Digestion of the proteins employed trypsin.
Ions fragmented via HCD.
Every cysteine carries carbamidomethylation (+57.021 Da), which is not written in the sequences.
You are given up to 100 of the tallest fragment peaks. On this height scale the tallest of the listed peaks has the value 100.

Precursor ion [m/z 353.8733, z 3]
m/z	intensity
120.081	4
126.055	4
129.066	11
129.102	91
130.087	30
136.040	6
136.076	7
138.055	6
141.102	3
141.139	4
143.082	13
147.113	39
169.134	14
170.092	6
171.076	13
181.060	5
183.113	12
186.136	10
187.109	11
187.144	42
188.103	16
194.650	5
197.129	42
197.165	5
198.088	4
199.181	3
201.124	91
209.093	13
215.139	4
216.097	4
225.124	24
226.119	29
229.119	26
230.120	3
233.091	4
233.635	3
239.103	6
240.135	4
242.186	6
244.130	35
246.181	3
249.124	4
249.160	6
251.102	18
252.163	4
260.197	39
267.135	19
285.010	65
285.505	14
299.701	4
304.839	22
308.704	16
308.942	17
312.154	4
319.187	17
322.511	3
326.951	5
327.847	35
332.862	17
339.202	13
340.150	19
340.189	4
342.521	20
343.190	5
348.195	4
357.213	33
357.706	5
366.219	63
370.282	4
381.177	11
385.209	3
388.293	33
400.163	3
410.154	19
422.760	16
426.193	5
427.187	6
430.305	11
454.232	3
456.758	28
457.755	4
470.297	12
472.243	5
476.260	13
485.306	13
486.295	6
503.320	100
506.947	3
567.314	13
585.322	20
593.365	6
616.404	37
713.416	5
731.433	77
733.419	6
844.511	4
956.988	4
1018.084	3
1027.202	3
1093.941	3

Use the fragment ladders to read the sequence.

The precursor has m/z 353.8733 and charge 3+, which gives a neutral mass of 1058.598 Da.

y ions: C-terminus first, starting mass water plus a proton (19.018):
y1 147.113: +128.095 = K
y2 260.197: +113.084 = L/I
y3 388.293: +128.096 = K
y4 503.320: +115.027 = D
y5 616.404: +113.084 = L/I
y6 731.433: +115.029 = maybe D
y7 844.511: +113.078 = L/I
Beyond the last y ion, up to the whole peptide (MH+): 215.09 = a gap (could be N + T, or Q + S, in either order)

That gives <215.09>L<115.029>LDKLK; these steps do not settle the rest. L = Leu or Ile.

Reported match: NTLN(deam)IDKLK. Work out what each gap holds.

NT weighs 215.091, for the gap of 215.09.
N(deam) weighs 115.027, for the gap of 115.029.
The peptide's calculated mass is 1058.597 Da.

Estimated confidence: 99%
Fragment ions:
mz,ion
147.113,y1
260.197,y2
388.293,y3
194.650,y3++
503.320,y4
252.163,y4++
616.404,y5
308.704,y5++
731.433,y6
366.219,y6++
844.511,y7
422.760,y7++
216.097,b2
129.102,y1-H2O
130.087,y1-NH3
242.186,y2-H2O
370.282,y3-H2O
186.136,y3-NH3++
485.306,y4-H2O
486.295,y4-NH3
299.701,y5-H2O++
713.416,y6-H2O
357.213,y6-H2O++
357.706,y6-NH3++
198.088,b2-H2O
312.154,b3-NH3
427.187,b4-NH3
188.103,a2
348.195,p-NH3+++
470.297,int IDKL
472.243,int N(deam)IDK